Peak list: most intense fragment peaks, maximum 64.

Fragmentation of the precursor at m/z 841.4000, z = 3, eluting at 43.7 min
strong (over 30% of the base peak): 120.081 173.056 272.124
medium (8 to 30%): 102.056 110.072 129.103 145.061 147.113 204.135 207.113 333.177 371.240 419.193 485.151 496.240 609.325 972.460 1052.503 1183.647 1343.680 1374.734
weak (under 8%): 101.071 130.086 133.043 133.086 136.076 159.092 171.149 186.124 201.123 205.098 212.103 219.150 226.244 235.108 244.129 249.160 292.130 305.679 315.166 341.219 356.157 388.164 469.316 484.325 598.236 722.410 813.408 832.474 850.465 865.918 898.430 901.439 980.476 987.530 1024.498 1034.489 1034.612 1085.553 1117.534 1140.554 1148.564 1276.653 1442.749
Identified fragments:
147.113  y1 +K
204.135  y2 +G
333.177  y3 +E
496.240  y4 +Y
609.325  y5 +L
722.410  y6 +I
850.465  y7 +Q
987.530  y8 +H
1183.647  y10 +PV
1343.680  y11 +C[+57.0215]
1442.749  y12 +V
865.918  y14 2+ +C[+57.0215]Q
901.439  y15 2+ +A
980.476  y17 2+ +GT
1052.503  y19 2+ +GS
173.056  b1 +[+43.0058]-E
272.124  b2 +V
419.193  b3 +F
129.103  y1-H2O
130.086  y1-NH3
186.124  y2-H2O
315.166  y3-H2O
145.061  a1
244.129  a2
205.098  int. FG
292.130  int. FGS
388.164  int. C[+57.0215]QV
101.071  imm. Q
102.056  imm. E
110.072  imm. H
120.081  imm. F
133.043  imm. C(cam)
136.076  imm. Y
Peptide call: [+43.0058]-EVFGSGTAC[+57.0215]QVC[+57.0215]PVHQILYEGK (0.90)
Formula: C109H168N30O35S2; Theoretical neutral mass: 2521.1730 Da; Precursor error: +2.1 ppm; Intensity explained: 73%; Bond coverage: 17 of 21; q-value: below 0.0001; Residues whose order the peaks leave open: G4-S5, G6-T7, C9-Q10, P13-V14

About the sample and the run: Sample species: Mus musculus. The sample: strain: NIH3T3; material: cell lysate; extract: biotinylated 20(S)-hydroxycholesterol probe pulldown. The peptides come from proteins digested with trypsin. Fragmentation by HCD.